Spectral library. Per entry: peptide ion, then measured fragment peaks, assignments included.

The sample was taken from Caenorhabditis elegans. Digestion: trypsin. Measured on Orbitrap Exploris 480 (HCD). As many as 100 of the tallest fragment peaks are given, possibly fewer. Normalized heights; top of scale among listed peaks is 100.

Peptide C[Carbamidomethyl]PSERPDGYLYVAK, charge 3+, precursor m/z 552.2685
120.080 19
129.102 86 y(1)-H2O
130.086 42 y(1)-NH3
133.042 89 a(1)
136.075 100 imm(Y)
139.085 13
147.111 80 y(1)
175.119 18
185.163 12
200.139 20 y(2)-H2O
213.068 22
218.148 79 y(2)
230.096 15 a(2)
241.061 14
244.165 29
258.088 12 b(2)
317.219 16 y(3)
322.187 47
480.279 20 y(4)
492.745 11
498.921 36 y(13) 3+
499.257 49 y(13) 3+ isotope
508.241 19
531.716 13 b(9) 2+
532.221 15 b(9) 2+ isotope
542.754 13
546.261 44 parent-H2O 3+
574.264 19
588.261 29 b(10) 2+
591.317 16 y(10) 2+
643.342 13
655.835 25 y(11) 2+
656.328 14
660.785 18 b(11)-H2O 2+
699.352 83 y(12) 2+
739.364 13 y(13)-NH3 2+
747.876 76 y(13) 2+
771.364 14
779.394 13
779.893 19
780.381 12
791.385 13
883.169 11
1015.479 14
1175.521 27 b(10)
1178.538 13
1338.594 15 b(11)
ID confidence: almost certain, 99%

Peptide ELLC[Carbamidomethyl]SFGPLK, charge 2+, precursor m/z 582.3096
120.080 48 imm(F)
129.101 19 y(1)-H2O
130.086 12 y(1)-NH3
131.118 8
133.043 25 imm(C(cam))
136.075 6
141.066 4
147.112 30 y(1)
155.081 6 int(GP)
157.133 10
170.116 4
173.090 4
173.128 6
173.365 4
175.119 4
183.113 13
185.092 5
185.162 5
187.143 5
197.127 31
199.180 10
201.087 14
201.123 16
215.138 95 a(2)
225.122 15 b(2)-H2O
234.146 7
235.110 4
243.133 40 b(2)
246.181 8
247.108 8
260.197 5 y(2)
268.166 5 int(GPL)
274.120 9 int(LC[Carbamidomethyl])
331.196 30
338.207 10 b(3)-H2O
357.250 18 y(3)
358.196 4
384.532 4
400.191 7
404.706 11 y(7) 2+
414.271 39 y(4)
444.279 6
444.761 5
460.727 4
461.246 9 y(8) 2+
531.265 5
557.364 5
560.242 6
561.334 23 y(5)
571.358 6
588.249 4
593.315 5
594.636 6
594.977 6
648.368 73 y(6)
704.436 6
721.394 6
733.348 5
755.429 4
791.388 7
808.399 100 y(7)
892.460 6
921.483 69 y(8)
1049.568 6
1076.496 5
ID confidence: almost certain, 99%